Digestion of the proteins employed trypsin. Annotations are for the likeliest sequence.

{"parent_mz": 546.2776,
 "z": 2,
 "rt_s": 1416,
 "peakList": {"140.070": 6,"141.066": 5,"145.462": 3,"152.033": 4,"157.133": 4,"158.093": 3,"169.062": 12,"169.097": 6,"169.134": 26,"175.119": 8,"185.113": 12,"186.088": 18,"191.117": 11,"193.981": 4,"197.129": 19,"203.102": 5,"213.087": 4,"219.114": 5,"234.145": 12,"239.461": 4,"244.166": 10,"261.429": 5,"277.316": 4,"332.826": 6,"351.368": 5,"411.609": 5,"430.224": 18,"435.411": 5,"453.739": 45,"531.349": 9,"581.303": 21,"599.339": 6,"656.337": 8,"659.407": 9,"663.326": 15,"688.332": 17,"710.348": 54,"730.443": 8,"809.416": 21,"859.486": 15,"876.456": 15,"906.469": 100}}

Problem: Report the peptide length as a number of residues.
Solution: It has 10 residues.

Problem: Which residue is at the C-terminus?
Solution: Arginine, R.

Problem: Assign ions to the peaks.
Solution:
175.12  y1+
581.30  y5+
710.35  y6+
809.42  y7+
906.47  y8+
453.74  y8++
186.09  b2+
169.06  b2-NH3+
158.09  a2+
169.13  int PV-CO
191.12  int AF-CO
197.13  int PV
219.11  int AF

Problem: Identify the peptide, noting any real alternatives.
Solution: GQPVETAFSR
Match probability: 99%